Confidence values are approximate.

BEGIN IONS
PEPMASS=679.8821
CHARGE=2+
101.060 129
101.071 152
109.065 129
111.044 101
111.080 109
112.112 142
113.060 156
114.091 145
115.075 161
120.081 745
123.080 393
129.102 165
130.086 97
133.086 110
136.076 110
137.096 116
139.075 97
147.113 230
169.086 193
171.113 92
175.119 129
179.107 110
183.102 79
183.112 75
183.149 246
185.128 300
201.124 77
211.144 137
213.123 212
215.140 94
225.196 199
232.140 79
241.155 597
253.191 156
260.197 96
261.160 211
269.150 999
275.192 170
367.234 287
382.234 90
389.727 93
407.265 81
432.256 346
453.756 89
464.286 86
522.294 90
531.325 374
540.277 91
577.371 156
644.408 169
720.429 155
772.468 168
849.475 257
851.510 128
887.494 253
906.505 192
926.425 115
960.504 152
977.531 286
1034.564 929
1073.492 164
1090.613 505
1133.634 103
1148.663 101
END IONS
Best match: [Delta:H(2)C(2)]-LELQEVVDFLK 0.70
Observed mass: 1357.750 Da
Ions assigned:
- y1, 147.113
- y2, 260.197
- y3, 407.265
- y4, 522.294
- y6, 720.429
- y7, 849.475
- y8, 977.531
- y9, 1090.613
- b2, 269.150
- b3, 382.234
- y1-H2O, 129.102
- y1-NH3, 130.086
- y8-NH3, 960.504
- a1, 112.112
- a2, 241.155
- imm(Q), 101.071
- imm(F), 120.081

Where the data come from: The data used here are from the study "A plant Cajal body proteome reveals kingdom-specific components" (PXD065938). Sample species: Nicotiana benthamiana. Conditions of this sample: material: leaf nuclear fractions and isolated Cajal bodies; extract: fluorescence-activated sorted nuclei and particles, crosslink reversed; method: label-free, Orbitrap Exploris 480, top20 HCD; pooled peak list. The digestion used trypsin. Multiply charged fragments may be listed at their singly charged m/z, since the data were charge-deconvoluted.